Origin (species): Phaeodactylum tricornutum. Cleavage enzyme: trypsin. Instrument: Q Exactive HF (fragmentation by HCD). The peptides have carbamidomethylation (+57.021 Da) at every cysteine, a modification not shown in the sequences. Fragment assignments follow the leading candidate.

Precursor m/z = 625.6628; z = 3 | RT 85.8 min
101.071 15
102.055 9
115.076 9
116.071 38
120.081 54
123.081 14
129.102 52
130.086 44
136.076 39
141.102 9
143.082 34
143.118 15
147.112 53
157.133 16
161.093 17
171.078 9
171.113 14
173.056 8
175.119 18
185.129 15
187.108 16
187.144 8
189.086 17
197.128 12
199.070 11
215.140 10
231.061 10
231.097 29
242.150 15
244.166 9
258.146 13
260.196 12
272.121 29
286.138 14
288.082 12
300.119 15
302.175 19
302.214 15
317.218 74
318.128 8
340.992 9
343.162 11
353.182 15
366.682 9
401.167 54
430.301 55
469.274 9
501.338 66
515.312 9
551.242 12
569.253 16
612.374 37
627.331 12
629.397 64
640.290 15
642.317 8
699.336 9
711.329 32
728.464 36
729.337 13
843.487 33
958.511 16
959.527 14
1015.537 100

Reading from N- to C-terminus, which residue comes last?
Lysine, written K.

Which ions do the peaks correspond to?
147.11 -> y1 +K; 260.20 -> y2 +L; 317.22 -> y3 +G; 430.30 -> y4 +L; 501.34 -> y5 +A; 629.40 -> y6 +Q; 728.46 -> y7 +V; 843.49 -> y8 +D; 958.51 -> y9 +D; 1015.54 -> y10 +G; 189.09 -> b2 +ST; 129.10 -> y1-H2O; 130.09 -> y1-NH3; 612.37 -> y6-NH3; 171.08 -> b2-H2O; 272.12 -> b3-H2O; 401.17 -> b4-H2O; 729.34 -> b8-H2O; 161.09 -> a2; 143.08 -> internal AA; 143.12 -> internal VA-CO; 157.13 -> internal AL-CO; 171.11 -> internal VA; 173.06 -> internal GD; 185.13 -> internal AL; 187.11 -> internal SV; 231.06 -> internal DD; 231.10 -> internal TE; 242.15 -> internal VAA; 258.15 -> internal SVA; 286.14 -> internal LGD; 288.08 -> internal GDD; 300.12 -> internal TES-H2O; 318.13 -> internal TES; 343.16 -> internal DVQ; 101.07 -> Q immonium; 102.06 -> E immonium

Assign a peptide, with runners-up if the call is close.
STTESVAALGDDVQALGLK
Match confidence: 99%

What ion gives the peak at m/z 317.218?
Ion: y3. m/z: 317.218. Corresponds to the last 3 residues (GLK), charge 1+.

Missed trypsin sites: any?
None present.

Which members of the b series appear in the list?
b2.